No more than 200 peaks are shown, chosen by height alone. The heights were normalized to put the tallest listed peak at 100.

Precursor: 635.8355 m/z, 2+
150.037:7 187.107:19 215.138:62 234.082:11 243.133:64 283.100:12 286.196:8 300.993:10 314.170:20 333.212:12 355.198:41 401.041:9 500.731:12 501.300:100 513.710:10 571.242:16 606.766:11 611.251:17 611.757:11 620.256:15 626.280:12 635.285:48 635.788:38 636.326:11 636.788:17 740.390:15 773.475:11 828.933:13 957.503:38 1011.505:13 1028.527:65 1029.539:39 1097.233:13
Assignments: y2 +K(cm)K (333.212) | y4 +PA (501.300) | y8 (957.503) | y9 +A (1028.527) | b2 +IE (243.133) | b3 +A (314.170) | y6-NH3 (740.390) | y9-NH3 (1011.505) | a2 (215.138) | internal PAK(cm) (355.198) | y9 13C (1029.539)
Proposed peptides:
- IEAAEQQPAK(cm)K: 25%
- IEAAEQQPAKK(cm): 15%
The doubt is over which residue is modified.
Precursor neutral mass: 1269.656 Da

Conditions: Experimental condition: organism: Bdellovibrio bacteriovorus; material: cells; extract: whole cell extract; method: Q Exactive, HCD, 120 min gradient. For digestion, trypsin was used. Frag. method: HCD.